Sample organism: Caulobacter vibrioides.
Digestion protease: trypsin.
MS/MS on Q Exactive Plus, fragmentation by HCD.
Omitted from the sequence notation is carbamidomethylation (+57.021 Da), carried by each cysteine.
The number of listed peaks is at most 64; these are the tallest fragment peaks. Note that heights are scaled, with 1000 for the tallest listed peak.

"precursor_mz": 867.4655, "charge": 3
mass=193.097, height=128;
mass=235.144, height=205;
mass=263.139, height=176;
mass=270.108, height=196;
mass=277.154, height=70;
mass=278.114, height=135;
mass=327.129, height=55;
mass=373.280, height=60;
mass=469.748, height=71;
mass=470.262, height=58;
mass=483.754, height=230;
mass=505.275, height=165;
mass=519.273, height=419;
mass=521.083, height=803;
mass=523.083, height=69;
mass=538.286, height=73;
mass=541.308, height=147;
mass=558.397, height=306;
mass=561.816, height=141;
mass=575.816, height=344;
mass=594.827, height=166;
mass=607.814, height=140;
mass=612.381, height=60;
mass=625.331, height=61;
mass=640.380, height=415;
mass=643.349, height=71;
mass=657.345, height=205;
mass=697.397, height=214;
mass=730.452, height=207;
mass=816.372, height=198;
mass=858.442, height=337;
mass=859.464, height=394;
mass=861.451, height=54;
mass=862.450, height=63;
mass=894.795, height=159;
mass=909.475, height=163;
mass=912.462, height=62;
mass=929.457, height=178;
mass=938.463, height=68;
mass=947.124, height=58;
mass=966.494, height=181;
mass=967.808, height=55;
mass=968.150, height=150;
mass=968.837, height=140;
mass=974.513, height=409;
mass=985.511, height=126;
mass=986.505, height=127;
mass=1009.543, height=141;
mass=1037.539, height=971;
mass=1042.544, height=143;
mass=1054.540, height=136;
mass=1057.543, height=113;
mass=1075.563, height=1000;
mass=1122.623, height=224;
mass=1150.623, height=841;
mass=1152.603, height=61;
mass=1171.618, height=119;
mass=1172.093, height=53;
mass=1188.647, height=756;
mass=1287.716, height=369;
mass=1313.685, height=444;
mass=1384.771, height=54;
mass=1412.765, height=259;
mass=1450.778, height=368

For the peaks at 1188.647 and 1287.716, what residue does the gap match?
The spacing comes out at 99.069. That corresponds to valine (V), residue mass 99.068.

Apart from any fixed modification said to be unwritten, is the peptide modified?
No modifications to list.

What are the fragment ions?
373.280 y3 +LIK, 558.397 y5 +GK, 730.452 y7 +GD, 974.513 y9 +DE, 1075.563 y10 +T, 538.286 y10++, 1188.647 y11 +L, 594.827 y11++, 1287.716 y12 +V, 1450.778 y13 +Y, 541.308 b5, 640.380 b6 +V, 697.397 b7 +G, 909.475 b9 +PD, 966.494 b10 +G, 483.754 b10++, 1037.539 b11 +A, 519.273 b11++, 1150.623 b12 +I, 575.816 b12++, 1313.685 b13 +Y, 657.345 b13++, 1412.765 b14 +V, 1057.543 y10-H2O, 1171.618 y11-NH3, 862.450 b17-H2O++, 612.381 a6, 1009.543 a11, 1122.623 a12, 235.144 int YV-CO, 263.139 int YV, 270.108 int GPD, 277.154 int IY, 327.129 int GPDG

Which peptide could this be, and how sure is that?
VRDVAVGPDGAIYVLTDEGDGKLIK, very high